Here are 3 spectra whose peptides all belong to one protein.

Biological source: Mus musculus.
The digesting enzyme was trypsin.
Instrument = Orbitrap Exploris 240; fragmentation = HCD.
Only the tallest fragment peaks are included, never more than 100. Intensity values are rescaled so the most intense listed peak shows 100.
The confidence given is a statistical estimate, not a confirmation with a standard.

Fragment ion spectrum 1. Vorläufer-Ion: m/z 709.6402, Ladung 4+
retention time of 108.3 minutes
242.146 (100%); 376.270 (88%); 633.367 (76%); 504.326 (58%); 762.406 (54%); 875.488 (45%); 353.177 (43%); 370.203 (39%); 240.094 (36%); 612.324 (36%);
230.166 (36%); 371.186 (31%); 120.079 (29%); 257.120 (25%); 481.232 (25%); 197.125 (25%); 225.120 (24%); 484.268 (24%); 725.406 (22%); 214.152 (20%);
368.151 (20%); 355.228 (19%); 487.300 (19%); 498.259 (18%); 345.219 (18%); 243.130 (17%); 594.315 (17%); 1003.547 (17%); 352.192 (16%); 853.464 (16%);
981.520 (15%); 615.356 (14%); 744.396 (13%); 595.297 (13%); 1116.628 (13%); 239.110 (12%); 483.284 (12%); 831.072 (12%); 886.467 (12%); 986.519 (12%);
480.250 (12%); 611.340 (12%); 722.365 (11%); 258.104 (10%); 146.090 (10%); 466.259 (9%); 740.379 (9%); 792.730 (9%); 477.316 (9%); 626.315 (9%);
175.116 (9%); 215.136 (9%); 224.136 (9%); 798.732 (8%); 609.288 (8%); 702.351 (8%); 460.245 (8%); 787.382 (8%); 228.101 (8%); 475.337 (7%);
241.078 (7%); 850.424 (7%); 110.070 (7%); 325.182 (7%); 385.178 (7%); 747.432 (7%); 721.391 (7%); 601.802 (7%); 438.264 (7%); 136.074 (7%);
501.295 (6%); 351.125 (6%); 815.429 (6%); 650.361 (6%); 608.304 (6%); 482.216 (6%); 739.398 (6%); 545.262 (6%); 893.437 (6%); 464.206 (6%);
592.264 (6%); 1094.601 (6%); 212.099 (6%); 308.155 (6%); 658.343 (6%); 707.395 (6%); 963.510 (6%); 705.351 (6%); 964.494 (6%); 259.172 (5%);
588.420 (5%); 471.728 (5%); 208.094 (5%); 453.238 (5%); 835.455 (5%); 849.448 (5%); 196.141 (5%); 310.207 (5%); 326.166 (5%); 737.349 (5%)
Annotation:
242.146  b2
376.270  y1
633.367  y3
504.326  y2
762.406  y4
875.488  y5
353.177  int(QLE-H2O)
370.203  int(QIQ)
240.094  int(EQ-H2O)
612.324  b5
230.166  intact tag
371.186  int(QLE)
257.120  int(QQ)
225.120  b2-NH3
484.268  b4
725.406  b6
214.152  a2
355.228  b3
487.300  y2-NH3
498.259  int(QIQQ)
243.130  int(LE)
594.315  b5-H2O
1003.547  y6
853.464  b7
981.520  b8
615.356  y3-H2O
744.396  y4-H2O
595.297  b5-NH3
1116.628  y7
483.284  int(IQQL)
986.519  y6-NH3
258.104  int(EQ)
466.259  b4-H2O
215.136  int(LE-CO)
224.136  b2-H2O
385.178  int(QQQ)
1094.601  b9
707.395  b6-H2O
963.510  b8-H2O
964.494  b8-NH3
835.455  b7-H2O
Proposed peptide: LQLEQIQQLQQQLQLQLEEQK(+229.16) [very high, 99%]

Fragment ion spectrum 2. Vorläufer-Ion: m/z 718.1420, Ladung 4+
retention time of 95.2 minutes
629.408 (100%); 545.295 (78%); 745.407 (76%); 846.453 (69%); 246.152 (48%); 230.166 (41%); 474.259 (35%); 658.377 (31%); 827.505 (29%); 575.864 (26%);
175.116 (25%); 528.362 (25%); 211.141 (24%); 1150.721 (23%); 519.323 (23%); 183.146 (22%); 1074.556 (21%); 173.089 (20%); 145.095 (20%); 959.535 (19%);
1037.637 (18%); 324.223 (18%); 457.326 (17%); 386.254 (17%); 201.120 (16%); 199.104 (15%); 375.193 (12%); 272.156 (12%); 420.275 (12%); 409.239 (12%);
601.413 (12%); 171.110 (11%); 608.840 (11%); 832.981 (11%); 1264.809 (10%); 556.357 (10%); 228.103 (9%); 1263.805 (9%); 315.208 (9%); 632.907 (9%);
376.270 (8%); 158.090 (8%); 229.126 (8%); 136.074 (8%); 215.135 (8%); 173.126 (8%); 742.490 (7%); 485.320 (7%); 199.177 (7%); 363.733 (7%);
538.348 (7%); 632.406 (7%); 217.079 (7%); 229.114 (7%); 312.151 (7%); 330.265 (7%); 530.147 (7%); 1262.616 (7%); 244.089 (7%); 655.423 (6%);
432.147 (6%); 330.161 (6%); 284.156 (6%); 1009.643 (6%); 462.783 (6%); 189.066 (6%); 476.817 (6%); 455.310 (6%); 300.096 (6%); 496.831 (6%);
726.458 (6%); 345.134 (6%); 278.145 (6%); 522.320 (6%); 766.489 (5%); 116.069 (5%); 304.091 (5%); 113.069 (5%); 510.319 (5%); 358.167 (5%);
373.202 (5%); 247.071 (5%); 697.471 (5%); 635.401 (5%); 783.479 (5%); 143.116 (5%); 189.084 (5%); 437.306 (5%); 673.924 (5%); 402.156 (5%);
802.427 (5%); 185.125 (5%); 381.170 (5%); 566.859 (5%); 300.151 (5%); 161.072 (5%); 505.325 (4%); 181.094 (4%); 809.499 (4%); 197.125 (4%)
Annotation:
629.408  b4
545.295  y5
745.407  y7
846.453  y8
246.152  y2
230.166  intact tag
474.259  y4
658.377  y6
827.505  b6
575.864  b9^2
175.116  y1
528.362  int(AVK(+229.16))
211.141  int(PI)
1150.721  b9
519.323  b8^2
183.146  int(PI-CO)
1074.556  y10
173.089  b2
145.095  a2
959.535  y9
1037.637  b8
324.223  int(PII)
457.326  int(VK(+229.16))
201.120  int(SL)
199.104  int(PT)
375.193  y3
272.156  b3
409.239  int(PTPI)
601.413  a4
171.110  int(AV)
832.981  b14^2
1264.809  b10+i
556.357  int(K(+229.16)PT)
1263.805  b10
315.208  b4^2
632.907  b10^2+i
158.090  y1-NH3
229.126  y2-NH3
215.135  int(LT)
173.126  int(SL-CO)
363.733  b5^2
538.348  int(PIILT)
632.406  b10^2
217.079  int(TD)
229.114  int(DL)
312.151  int(LTD-H2O)
1262.616  y12
244.089  int(DQ)
655.423  int(VK(+229.16)PT)
432.147  int(DQGM)
330.161  int(LTD)
1009.643  a8
462.783  b7^2
189.066  int(GM)
455.310  int(K(+229.16)P)
726.458  b5
345.134  int(TDQ)
522.320  int(PTPII)
304.091  int(GMD)
510.319  b8-H2O^2
358.167  y3-NH3
373.202  int(TSLA)
247.071  int(MD)
635.401  int(PTPIIL)
143.116  int(AV-CO)
189.084  int(TS)
437.306  int(PIIL)
673.924  b11-H2O^2
402.156  int(TDQG)
185.125  int(LA)
566.859  b9-H2O^2
300.151  int(AVE)
161.072  int(GM-CO)
181.094  int(PT-H2O)
809.499  b6-H2O
197.125  int(LT-H2O)
Proposed peptide: TAVK(+229.16)PTPIILTDQGMDLTSLAVEAR [very high, 99%]

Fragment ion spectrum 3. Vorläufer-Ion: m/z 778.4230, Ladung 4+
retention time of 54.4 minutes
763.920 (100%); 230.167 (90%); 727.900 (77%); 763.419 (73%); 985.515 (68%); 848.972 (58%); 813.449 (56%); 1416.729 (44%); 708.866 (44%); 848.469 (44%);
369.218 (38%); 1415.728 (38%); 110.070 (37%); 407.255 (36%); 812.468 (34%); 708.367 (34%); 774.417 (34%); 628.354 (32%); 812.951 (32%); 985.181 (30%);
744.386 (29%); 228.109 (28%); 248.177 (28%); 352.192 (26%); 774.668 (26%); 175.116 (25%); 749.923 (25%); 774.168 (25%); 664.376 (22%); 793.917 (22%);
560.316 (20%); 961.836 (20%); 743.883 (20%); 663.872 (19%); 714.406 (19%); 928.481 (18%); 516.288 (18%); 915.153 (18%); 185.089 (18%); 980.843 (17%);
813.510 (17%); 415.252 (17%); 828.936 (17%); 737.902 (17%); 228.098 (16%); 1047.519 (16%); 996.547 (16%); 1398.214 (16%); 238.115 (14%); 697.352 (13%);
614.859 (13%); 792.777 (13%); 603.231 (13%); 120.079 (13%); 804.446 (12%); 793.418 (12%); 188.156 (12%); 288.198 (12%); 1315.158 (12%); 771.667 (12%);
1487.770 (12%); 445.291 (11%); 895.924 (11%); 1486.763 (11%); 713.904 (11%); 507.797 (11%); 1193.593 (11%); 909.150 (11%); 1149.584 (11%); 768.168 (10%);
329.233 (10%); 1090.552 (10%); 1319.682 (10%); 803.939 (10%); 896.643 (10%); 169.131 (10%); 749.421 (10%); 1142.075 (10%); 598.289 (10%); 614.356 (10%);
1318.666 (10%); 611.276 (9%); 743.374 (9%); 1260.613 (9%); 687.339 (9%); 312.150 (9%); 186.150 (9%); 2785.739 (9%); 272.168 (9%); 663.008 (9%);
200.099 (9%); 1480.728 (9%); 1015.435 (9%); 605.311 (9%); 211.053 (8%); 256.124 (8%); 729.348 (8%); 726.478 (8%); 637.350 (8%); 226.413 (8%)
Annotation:
763.920  b13^2+i
230.167  intact tag
727.900  b12^2
763.419  b13^2
848.972  b15^2+i
813.449  b14^2+i
1416.729  y10+i
708.866  y10^2+i
848.469  b15^2
369.218  y3
1415.728  y10
407.255  y5^2
812.468  b6-NH3
708.367  y10^2
774.417  p-NH3^4+i
628.354  b10^2
812.951  b14^2
744.386  y11^2+i
352.192  y3-NH3
774.668  p-NH3^4+2i
175.116  y1
774.168  p-NH3^4
664.376  b11^2+i
793.917  y12^2+i
560.316  b4
743.883  y11^2
663.872  b11^2
928.481  y15^2
516.288  y6^2
813.510  y5
415.252  b6^2
828.936  y13^2
996.547  b8-NH3
238.115  int(APS-H2O)
603.231  int(PSAEW(+31.99))
804.446  b14-NH3^2
793.418  y12^2
1487.770  y11+i
445.291  a3
1486.763  y11
1149.584  b20^2
329.233  b1
1319.682  y22^2
803.939  b14-H2O^2
1318.666  y9
272.168  y2
256.124  int(APS)
726.478  y4
Proposed peptide: (+229.16)-VGSSLRPSLEAQAVAPSAEW(+31.99)SK(+229.16)PPR [high, 90%]

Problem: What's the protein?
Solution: Protein bassoon (Bsn, O88737).